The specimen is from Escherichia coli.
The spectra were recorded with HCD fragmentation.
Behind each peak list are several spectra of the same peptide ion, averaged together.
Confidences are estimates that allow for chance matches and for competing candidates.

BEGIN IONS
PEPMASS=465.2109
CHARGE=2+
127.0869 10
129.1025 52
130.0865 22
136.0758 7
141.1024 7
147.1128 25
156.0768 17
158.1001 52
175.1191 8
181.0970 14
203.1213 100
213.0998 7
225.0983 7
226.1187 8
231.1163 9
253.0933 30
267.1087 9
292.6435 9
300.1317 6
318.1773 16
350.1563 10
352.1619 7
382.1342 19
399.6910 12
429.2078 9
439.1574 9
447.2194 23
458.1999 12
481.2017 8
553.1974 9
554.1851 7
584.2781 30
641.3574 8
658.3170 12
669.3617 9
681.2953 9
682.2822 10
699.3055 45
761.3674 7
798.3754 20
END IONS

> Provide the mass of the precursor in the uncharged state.
Mass (neutral) 928.407 Da, computed as (m/z − 1.00728) × 2.

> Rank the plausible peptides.
MVDHEGNK 0.99

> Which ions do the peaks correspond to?
203.1213 a(2)
129.1025 y(1)-H2O
699.3055 y(6)
584.2781 y(5)
253.0933 DH internal
147.1128 y(1)
447.2194 y(4)
130.0865 y(1)-NH3
798.3754 y(7)
382.1342 DHE internal
318.1773 y(3)
399.6910 y(7)²⁺
350.1563 y(6)²⁺
682.2822 y(6)-NH3
231.1163 b(2)
267.1087 HE internal
292.6435 y(5)²⁺
429.2078 y(4)-H2O
681.2953 y(6)-H2O
439.1574 DHEG internal
481.2017 VDHE internal
352.1619 VDH internal
225.0983 DH-CO internal

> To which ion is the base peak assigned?
m/z 203.1213 corresponds to a(2), i.e. the first 2 residues (MV), charge 1+, minus CO.